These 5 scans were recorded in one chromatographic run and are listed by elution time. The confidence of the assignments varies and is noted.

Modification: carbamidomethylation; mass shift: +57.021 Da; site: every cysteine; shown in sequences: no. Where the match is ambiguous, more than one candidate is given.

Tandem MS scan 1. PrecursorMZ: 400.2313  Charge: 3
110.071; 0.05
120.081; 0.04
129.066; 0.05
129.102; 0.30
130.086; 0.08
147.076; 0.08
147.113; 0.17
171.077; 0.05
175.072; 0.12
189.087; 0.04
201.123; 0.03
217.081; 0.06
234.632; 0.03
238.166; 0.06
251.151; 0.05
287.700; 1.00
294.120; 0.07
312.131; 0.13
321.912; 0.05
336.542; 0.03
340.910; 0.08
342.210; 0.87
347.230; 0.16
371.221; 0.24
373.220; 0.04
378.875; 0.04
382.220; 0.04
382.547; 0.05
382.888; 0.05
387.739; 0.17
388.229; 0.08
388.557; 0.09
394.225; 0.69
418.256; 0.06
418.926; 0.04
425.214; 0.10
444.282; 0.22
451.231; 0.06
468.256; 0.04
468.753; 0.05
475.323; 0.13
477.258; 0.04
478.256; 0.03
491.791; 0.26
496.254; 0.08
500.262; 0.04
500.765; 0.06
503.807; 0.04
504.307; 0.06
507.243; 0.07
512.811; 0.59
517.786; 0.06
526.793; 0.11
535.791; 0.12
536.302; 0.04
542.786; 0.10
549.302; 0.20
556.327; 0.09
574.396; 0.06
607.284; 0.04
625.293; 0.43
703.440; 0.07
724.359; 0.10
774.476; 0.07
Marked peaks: 110.071 is imm H | 129.102 is y_1-H2O | 130.086 is y_1-NH3 | 147.076 is a_2 | 147.113 is y_1 | 175.072 is b_2 | 201.123 is internal TV | 238.166 is y_4++ | 251.151 is internal HI | 287.700 is y_5++ | 294.120 is b_3-H2O | 312.131 is b_3 | 342.210 is y_9+++ | 347.230 is y_3 | 371.221 is y_10+++ | 387.739 is y_7++ | 394.225 is parent-H2O+++ | 425.214 is b_4 | 444.282 is y_8++ | 451.231 is internal HIAE | 468.256 is b_9-H2O++ | 475.323 is y_4 | 477.258 is b_9++ | 496.254 is b_5 | 503.807 is y_9-H2O++ | 504.307 is y_9-NH3++ | 512.811 is y_9++ | 517.786 is b_10-H2O++ | 526.793 is b_10++ | 556.327 is y_10++ | 574.396 is y_5 | 607.284 is b_6-H2O | 625.293 is b_6 | 703.440 is y_6 | 724.359 is b_7 | 774.476 is y_7
Best match: SSHIAEVKTVK (confident, 99%)
Mods: none
Formula: C52H91N15O17
Precursor mass error: +0.3 ppm
Observed mass: 1197.672 Da

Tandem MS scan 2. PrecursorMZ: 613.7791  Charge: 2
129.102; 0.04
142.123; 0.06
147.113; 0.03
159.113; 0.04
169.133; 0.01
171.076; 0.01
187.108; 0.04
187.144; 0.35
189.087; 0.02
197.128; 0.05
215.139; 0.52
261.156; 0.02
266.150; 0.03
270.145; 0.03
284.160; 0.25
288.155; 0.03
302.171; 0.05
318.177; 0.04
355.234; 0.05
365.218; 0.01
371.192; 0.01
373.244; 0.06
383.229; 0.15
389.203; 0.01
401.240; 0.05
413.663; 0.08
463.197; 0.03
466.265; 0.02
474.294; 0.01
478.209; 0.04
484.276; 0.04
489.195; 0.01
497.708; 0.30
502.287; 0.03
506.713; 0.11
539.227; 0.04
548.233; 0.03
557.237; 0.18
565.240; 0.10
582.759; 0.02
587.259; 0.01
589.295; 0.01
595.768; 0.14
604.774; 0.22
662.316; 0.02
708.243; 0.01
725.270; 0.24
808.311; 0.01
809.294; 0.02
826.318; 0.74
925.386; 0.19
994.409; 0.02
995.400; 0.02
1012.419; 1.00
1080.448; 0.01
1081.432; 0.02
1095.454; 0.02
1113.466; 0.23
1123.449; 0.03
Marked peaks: 129.102 is y_1-H2O | 147.113 is y_1 | 159.113 is internal SV-CO | 171.076 is internal TS-H2O | 187.108 is internal SV | 187.144 is a_2 | 189.087 is internal TS | 197.128 is b_2-H2O | 215.139 is b_2 | 261.156 is y_2 | 270.145 is internal TSV-H2O | 284.160 is b_3-H2O | 288.155 is internal TSV | 302.171 is b_3 | 318.177 is y_3 | 373.244 is a_4 | 383.229 is b_4-H2O | 389.203 is internal TSVT | 401.240 is b_4 | 413.663 is y_7++ | 463.197 is y_8++ | 474.294 is a_5 | 478.209 is y_4 | 484.276 is b_5-H2O | 497.708 is y_9-H2O++ | 502.287 is b_5 | 506.713 is y_9++ | 548.233 is y_10-H2O++ | 557.237 is y_10++ | 565.240 is y_5 | 604.774 is parent-H2O++ | 662.316 is b_6 | 708.243 is y_6-NH3 | 725.270 is y_6 | 808.311 is y_7-H2O | 809.294 is y_7-NH3 | 826.318 is y_7 | 925.386 is y_8 | 994.409 is y_9-H2O | 995.400 is y_9-NH3 | 1012.419 is y_9 | 1080.448 is b_10 | 1095.454 is y_10-H2O | 1113.466 is y_10
Best match: ITSVTCSCGNK (confident, 99%)
Mods: only the fixed ones
Formula: C47H83N15O19S2
Precursor mass error: +0.4 ppm
Observed mass: 1225.544 Da

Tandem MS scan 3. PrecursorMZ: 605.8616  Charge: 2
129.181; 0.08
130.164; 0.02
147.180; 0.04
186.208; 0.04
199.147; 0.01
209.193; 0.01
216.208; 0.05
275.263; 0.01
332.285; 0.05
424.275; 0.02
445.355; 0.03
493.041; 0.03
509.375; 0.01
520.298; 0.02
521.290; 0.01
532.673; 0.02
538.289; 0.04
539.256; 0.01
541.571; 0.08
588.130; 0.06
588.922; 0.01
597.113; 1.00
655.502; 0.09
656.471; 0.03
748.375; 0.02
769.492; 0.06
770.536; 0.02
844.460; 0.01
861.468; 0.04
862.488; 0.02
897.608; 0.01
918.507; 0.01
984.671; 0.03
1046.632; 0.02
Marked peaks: 539.256 is b_5-NH3 | 769.492 is y_7 | 861.468 is b_8-H2O | 918.507 is b_9-H2O
Best match: EPSKNPLLGKK (possible, 60%) or another sequence or form (possible, 40%)
Observed mass: 1209.709 Da

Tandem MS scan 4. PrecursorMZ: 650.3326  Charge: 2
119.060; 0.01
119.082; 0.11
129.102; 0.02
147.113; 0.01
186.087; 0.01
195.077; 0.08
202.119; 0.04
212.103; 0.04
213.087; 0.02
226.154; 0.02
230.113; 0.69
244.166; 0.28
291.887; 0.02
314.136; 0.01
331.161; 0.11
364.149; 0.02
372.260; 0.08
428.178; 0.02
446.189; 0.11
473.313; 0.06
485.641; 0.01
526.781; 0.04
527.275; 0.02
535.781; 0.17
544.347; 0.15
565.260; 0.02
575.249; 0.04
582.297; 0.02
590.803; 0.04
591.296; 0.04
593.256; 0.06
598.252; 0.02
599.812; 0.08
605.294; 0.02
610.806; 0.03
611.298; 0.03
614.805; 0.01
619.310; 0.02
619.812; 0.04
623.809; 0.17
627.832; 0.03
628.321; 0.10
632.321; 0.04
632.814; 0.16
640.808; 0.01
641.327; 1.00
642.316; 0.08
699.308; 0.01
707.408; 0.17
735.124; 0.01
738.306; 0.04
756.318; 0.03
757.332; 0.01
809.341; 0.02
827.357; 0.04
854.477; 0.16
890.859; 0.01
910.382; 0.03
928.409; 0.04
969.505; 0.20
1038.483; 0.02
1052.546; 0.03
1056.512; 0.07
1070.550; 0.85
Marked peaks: 129.102 is y_1-H2O | 147.113 is y_1 | 202.119 is a_2 | 212.103 is b_2-H2O | 213.087 is b_2-NH3 | 226.154 is y_2-H2O | 230.113 is b_2 | 244.166 is y_2 | 314.136 is b_3-NH3 | 331.161 is b_3 | 364.149 is internal TDF | 372.260 is y_3 | 428.178 is b_4-H2O | 446.189 is b_4 | 473.313 is y_4 | 535.781 is y_9++ | 544.347 is y_5 | 565.260 is a_5 | 575.249 is b_5-H2O | 590.803 is y_10-H2O++ | 591.296 is y_10-NH3++ | 593.256 is b_5 | 599.812 is y_10++ | 641.327 is parent-H2O++ | 707.408 is y_6 | 738.306 is b_6-H2O | 756.318 is b_6 | 809.341 is b_7-H2O | 827.357 is b_7 | 854.477 is y_7 | 928.409 is b_8 | 969.505 is y_8 | 1038.483 is b_9-H2O | 1052.546 is y_9-H2O | 1070.550 is y_9
Best match: TQTDFYATKPK (confident, 99%)
Mods: none
Formula: C59H90N14O19
Precursor mass error: -0.0 ppm
Observed mass: 1298.651 Da

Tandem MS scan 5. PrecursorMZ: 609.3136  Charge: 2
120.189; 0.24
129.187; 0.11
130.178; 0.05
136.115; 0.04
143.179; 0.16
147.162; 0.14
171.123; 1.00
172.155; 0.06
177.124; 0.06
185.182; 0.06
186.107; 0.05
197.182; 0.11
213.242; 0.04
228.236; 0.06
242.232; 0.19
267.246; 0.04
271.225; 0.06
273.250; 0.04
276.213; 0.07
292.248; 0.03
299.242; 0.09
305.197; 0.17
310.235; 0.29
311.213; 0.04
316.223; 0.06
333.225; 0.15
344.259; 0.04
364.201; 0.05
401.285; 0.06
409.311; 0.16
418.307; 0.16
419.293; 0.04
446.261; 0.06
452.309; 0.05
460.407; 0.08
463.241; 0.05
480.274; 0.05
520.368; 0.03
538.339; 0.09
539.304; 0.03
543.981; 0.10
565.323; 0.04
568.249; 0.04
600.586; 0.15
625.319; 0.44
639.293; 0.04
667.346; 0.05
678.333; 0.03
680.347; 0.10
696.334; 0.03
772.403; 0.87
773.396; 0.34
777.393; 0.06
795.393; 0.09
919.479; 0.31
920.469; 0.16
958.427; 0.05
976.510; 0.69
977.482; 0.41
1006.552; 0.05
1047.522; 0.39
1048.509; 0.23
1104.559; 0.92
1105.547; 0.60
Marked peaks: 625.319 is y_5 | 680.347 is b_7 | 1047.522 is y_9
Best match: IGAGFFSEVYK (probable, 90%)
Mods: none
Formula: C59H84N12O16
Precursor mass error: -0.1 ppm
Observed mass: 1216.613 Da

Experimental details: Conditions of this sample: run type: standard. Fragmented using HCD. Material: synthetic peptides.